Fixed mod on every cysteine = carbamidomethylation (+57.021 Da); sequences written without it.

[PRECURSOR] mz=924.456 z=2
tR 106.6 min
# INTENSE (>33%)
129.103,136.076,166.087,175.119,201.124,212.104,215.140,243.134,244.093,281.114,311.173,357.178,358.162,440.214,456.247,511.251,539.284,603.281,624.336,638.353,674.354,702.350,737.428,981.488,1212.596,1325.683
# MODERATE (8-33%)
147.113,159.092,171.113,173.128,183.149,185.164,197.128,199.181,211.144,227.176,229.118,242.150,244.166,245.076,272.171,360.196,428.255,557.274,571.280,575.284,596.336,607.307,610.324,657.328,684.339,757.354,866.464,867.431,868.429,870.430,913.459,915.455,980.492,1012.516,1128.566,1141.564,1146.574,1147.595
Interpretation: GGELVM(+15.99)VPNVEAILEDF
Confidence: 99%
Elemental formula: C82H130N18O28S
Calculated monoisotopic mass: 1846.9023 Da
Share of listed intensity explained: 53%
Protein: Nucleolar protein 6 (NOL6, Q9H6R4)
Organism: Homo sapiens
Specificity: one end was not made by the enzyme
Residues the ladder does not order: G1-E3, P8-V10, L14-E15
Interpreted peaks:
166.087 y1
244.093 b3
281.114 y2
311.173 int(VPN)
357.178 b4
358.162 int(LED)
360.196 int(LVM(+15.99))
428.255 a5
440.214 int(PNVE)
456.247 b5
511.251 int(PNVEA)
539.284 b6-CH4SO
575.284 a6
603.281 b6
624.336 int(PNVEAI)
638.353 b7-CH4SO
674.354 a7
684.339 b7-H2O
702.350 b7
915.455 prec-H2O 2+
1012.516 b10
1128.566 y10-H2O
1141.564 b11
1146.574 y10
1212.596 b12
1325.683 b13

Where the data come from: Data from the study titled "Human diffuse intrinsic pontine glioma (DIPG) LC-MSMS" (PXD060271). The sample was sourced from Homo sapiens. Recorded for this sample: material: cells; extract: anti-Flag immunoprecipitation. Protein cleavage by trypsin. How were the spectra acquired? On Q Exactive HF, using HCD.